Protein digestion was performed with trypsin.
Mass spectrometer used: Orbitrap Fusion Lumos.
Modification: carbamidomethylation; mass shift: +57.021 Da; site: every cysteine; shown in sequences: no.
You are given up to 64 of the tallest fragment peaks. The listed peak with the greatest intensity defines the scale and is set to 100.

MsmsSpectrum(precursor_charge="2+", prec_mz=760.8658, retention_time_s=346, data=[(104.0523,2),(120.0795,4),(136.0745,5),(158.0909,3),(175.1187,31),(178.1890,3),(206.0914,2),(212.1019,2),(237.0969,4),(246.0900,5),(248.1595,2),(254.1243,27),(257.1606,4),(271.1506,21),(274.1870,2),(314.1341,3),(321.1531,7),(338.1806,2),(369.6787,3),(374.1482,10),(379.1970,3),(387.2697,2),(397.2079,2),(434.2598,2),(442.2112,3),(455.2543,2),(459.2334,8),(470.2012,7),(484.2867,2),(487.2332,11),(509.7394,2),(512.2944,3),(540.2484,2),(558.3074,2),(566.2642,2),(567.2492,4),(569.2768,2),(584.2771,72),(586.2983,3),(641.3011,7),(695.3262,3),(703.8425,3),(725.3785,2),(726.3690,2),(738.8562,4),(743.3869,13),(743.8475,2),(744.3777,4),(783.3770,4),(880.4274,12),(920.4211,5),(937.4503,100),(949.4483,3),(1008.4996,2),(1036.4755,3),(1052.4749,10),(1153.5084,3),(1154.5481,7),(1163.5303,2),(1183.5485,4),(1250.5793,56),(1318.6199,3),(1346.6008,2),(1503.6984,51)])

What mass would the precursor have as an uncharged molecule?
1519.717 Da, the result of (m/z minus 1.00728) times 2.

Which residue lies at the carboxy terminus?
Arginine (R)

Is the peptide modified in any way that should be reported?
No modification to report.

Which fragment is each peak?
175.1187 -> y1; 338.1806 -> y2; 783.3770 -> y6; 880.4274 -> y7; 937.4503 -> y8; 1052.4749 -> y9; 1250.5793 -> y11; 703.8425 -> y12²⁺; 271.1506 -> b2; 584.2771 -> b5; 641.3011 -> b6; 321.1531 -> b6²⁺; 369.6787 -> b7²⁺; 949.4483 -> b9; 1036.4755 -> b10; 1183.5485 -> b11; 1346.6008 -> b12; 158.0909 -> y1-NH3; 920.4211 -> y8-NH3; 695.3262 -> y12-NH3²⁺; 254.1243 -> b2-NH3; 566.2642 -> b5-H2O; 567.2492 -> b5-NH3; 509.7394 -> b10-H2O²⁺; 1318.6199 -> a12; 212.1019 -> int PN; 314.1341 -> int PTD; 120.0795 -> F immonium; 136.0745 -> Y immonium

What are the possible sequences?
NRPTDGPPNSFYR
How sure: very high

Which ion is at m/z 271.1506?
You are looking at b2 at m/z 271.1506, which corresponds to the first 2 residues (NR), charge 1+.

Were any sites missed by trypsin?
None present.

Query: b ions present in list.
b2, b5, b6, b7, b9, b10, b11 and b12.

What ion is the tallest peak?
m/z 937.4503 = y8; the last 8 residues (GPPNSFYR), charge 1+.